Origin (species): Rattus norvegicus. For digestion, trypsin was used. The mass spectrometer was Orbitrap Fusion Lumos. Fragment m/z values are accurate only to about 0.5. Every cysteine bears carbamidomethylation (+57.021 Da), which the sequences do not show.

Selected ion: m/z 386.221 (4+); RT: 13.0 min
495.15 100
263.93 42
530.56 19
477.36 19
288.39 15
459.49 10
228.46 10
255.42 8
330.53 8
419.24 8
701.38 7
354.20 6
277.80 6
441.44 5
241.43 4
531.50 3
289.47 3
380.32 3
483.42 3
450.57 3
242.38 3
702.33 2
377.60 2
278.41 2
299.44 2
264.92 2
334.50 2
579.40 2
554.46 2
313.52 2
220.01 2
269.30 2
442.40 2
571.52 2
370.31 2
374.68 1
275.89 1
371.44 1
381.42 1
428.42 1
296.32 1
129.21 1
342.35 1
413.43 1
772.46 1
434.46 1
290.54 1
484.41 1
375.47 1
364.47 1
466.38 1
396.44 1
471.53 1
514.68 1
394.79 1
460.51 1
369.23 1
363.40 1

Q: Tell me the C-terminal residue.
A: It is arginine (R).

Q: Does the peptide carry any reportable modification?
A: No.

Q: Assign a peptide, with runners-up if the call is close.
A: LKQLAAEQEKDIR (confidence 0.99)

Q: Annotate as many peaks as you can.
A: 263.93 is y6+++, 277.80 is b5++, 288.39 is y2, 330.53 is y8+++, 354.20 is y9+++, 459.49 is y7++, 477.36 is y12+++, 483.42 is b4, 484.41 is b4 M+1, 495.15 is y8++, 530.56 is y9++

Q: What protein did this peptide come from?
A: Electron transfer flavoprotein-ubiquinone oxidoreductase, mitochondrial (Etfdh, Q6UPE1), residues 86 to 98.